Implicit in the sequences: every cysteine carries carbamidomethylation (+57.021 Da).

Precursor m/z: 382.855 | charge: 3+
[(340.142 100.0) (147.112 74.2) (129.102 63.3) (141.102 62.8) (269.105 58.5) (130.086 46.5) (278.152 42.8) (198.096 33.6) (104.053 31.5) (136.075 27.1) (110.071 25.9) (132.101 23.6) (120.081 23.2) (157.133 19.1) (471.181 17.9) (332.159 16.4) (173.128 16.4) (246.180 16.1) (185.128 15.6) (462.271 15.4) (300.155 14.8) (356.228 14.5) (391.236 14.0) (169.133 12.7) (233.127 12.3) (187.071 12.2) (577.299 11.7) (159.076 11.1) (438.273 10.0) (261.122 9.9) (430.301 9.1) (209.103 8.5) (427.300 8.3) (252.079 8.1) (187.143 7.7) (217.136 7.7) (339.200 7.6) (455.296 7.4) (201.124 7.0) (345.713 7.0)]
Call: MHAMVDALMK, probability 0.99
Modified residues: none | Elemental formula: C48H83N13O13S3 | Matched intensity: 64% | Bond coverage: 8 of 9 | Precursor neutral mass: 1145.543 Da | Order not fixed by the main ion series: M1-H2
Annotation:
[(340.142 100.0) [b3] (147.112 74.2) [y1] (129.102 63.3) [y1-18] (141.102 62.8) [unassigned] (269.105 58.5) [b2] (130.086 46.5) [y1-17] (278.152 42.8) [y2] (198.096 33.6) [unassigned] (104.053 31.5) [imm(M)] (136.075 27.1) [unassigned] (110.071 25.9) [imm(H)] (132.101 23.6) [unassigned] (120.081 23.2) [unassigned] (157.133 19.1) [AL-28 internal] (471.181 17.9) [b4] (332.159 16.4) [unassigned] (173.128 16.4) [unassigned] (246.180 16.1) [unassigned] (185.128 15.6) [AL internal] (462.271 15.4) [y4] (300.155 14.8) [DAL internal] (356.228 14.5) [unassigned] (391.236 14.0) [y3] (169.133 12.7) [unassigned] (233.127 12.3) [unassigned] (187.071 12.2) [DA internal] (577.299 11.7) [y5] (159.076 11.1) [DA-28 internal] (438.273 10.0) [unassigned] (261.122 9.9) [y2-17] (430.301 9.1) [unassigned] (209.103 8.5) [HA internal] (427.300 8.3) [unassigned] (252.079 8.1) [unassigned] (187.143 7.7) [unassigned] (217.136 7.7) [unassigned] (339.200 7.6) [unassigned] (455.296 7.4) [unassigned] (201.124 7.0) [unassigned] (345.713 7.0) [unassigned]]

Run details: The digesting enzyme was trypsin. Instrument: Q Exactive, HCD.